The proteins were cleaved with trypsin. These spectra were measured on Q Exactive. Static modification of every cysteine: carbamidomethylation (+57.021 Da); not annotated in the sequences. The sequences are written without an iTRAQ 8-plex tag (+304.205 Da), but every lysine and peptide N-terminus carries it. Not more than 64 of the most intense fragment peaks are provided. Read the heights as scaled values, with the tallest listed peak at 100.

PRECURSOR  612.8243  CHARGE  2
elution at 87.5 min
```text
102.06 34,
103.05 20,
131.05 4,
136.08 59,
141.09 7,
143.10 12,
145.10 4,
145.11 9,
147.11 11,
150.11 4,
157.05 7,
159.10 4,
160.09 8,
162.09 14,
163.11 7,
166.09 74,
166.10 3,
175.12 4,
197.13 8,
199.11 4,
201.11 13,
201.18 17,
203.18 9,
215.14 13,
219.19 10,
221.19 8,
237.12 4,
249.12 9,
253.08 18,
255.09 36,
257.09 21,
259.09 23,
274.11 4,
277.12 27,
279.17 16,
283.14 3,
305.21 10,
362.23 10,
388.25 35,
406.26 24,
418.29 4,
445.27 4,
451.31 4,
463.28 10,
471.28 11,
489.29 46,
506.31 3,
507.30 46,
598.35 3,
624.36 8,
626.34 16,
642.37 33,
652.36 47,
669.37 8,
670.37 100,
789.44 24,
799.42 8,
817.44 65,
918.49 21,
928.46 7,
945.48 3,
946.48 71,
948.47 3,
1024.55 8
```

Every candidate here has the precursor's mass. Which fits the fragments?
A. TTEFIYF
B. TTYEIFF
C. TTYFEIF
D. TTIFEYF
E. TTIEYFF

(C)

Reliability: near certain, 99%
Peak assignments: E immonium 102.06 | Y immonium 136.08 | y1 166.09 | internal FE-CO 249.12 | internal FE 277.12 | y2 279.17 | intact tag 305.21 | b1 406.26 | b2-H2O 489.29 | b2 507.30 | a3 642.37 | b3-H2O 652.36 | b3 670.37 | a4 789.44 | b4-H2O 799.42 | b4 817.44 | a5 918.49 | b5-H2O 928.46 | b5 946.48